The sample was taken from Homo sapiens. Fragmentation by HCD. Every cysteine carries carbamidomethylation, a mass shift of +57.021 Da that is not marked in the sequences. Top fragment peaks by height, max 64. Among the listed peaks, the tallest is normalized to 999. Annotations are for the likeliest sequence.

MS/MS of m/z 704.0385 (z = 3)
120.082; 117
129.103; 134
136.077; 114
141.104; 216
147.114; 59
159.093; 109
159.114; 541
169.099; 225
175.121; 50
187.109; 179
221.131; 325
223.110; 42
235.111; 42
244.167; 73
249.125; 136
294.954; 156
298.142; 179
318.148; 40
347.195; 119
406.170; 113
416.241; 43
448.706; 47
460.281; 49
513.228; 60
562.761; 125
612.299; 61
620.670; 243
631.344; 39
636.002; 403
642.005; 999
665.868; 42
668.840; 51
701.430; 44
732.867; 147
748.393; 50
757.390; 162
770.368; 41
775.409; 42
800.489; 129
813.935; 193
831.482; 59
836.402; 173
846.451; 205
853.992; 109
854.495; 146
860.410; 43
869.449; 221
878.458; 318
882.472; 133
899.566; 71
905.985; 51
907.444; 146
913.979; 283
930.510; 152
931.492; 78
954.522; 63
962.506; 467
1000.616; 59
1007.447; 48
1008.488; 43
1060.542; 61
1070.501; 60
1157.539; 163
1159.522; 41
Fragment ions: y1 +K (147.11) | y3 +AE (347.20) | y4 +L (460.28) | y6 +LQ (701.43) | y7 +V (800.49) | y8 +V (899.57) | y9 +T (1000.62) | y13^2 (757.39) | y14^2 +L (813.94) | y15^2 +E (878.46) | y16^2 +A (913.98) | y17^2 +P (962.51) | y17^3 (642.01) | b2 +SV (187.11) | y1-18 (129.10) | y13-18^2 (748.39) | y15-18^2 (869.45) | y17-64^2 (930.51) | b2-18 (169.10) | a2 (159.11) | int. PAE (298.14)
ID: SVPAELNM[+15.9949]DHTVVLQLAEK
Match confidence: confident
Close rivals: none close
Error: +7.6 ppm | Intensity explained: 51% | Bonds covered: 12 of 18 | Protein match: Vacuolar-sorting protein SNF8 (SNF8, Q96H20) | Protein positions: 171-189 | Species: Homo sapiens | Observed mass: 2109.094 Da | Residues the ladder does not order: S1-V2, N7-H10, L14-Q15, A17-E18